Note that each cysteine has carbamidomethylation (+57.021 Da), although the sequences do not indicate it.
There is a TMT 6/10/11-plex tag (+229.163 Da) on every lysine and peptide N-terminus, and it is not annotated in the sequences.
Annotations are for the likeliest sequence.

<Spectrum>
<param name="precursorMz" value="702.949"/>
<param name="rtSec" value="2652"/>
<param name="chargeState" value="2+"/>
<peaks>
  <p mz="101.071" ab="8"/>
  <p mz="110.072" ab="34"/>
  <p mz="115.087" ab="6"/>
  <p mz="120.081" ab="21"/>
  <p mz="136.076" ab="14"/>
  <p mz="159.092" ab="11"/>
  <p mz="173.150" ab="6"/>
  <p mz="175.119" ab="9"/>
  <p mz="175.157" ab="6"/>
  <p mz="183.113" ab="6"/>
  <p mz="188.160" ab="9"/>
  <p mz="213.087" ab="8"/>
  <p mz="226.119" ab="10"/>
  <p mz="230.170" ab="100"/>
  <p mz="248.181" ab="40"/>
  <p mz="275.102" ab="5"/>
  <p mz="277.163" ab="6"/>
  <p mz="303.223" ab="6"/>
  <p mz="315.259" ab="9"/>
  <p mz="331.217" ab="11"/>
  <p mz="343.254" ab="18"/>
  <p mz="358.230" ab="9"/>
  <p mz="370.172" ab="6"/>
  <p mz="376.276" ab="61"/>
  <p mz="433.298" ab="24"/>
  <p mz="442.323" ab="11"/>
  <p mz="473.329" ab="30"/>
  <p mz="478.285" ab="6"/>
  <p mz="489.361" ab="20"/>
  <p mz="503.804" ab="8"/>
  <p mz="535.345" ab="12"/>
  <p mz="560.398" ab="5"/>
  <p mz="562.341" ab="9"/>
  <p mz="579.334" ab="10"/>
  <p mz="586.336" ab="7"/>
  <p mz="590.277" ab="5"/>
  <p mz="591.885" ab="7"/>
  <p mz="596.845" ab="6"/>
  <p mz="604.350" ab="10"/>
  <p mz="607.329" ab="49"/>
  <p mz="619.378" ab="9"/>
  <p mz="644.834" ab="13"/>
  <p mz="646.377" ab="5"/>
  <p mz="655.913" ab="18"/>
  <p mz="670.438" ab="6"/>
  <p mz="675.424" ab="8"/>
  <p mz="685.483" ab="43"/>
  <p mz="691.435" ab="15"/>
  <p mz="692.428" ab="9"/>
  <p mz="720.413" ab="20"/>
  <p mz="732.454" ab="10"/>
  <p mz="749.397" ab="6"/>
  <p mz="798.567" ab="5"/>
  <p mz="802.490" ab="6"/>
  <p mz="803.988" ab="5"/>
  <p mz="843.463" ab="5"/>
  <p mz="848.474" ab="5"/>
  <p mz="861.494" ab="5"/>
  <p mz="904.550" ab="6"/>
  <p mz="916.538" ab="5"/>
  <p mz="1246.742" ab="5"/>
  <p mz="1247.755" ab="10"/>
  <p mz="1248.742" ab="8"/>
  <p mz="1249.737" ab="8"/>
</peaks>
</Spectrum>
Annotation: 376.276 -> y1+, 489.361 -> y2+, 685.483 -> y4+, 798.567 -> y5+, 331.217 -> b1+, 478.285 -> b2+, 607.329 -> b3+, 720.413 -> b4+, 916.538 -> b6+, 303.223 -> a1+, 579.334 -> a3+, 120.081 -> imm. F, 230.170 -> intact tag
Suggested sequence: TFEIPVIK
Conf.: very strong
Also possible: nothing close
Matched intensity: 41%; Bonds covered: 6 of 7; Neutral mass: 1403.883 Da

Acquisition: Sample origin: Homo sapiens. The sample: run type: fraction series; material: synovial tissue; mixed groups: rheumatoid arthritis pools and osteoarthritis pools; extract: high pH reversed-phase peptide fraction. The digesting enzyme was trypsin. For these measurements the instrument was Q Exactive and fragmentation was done by HCD.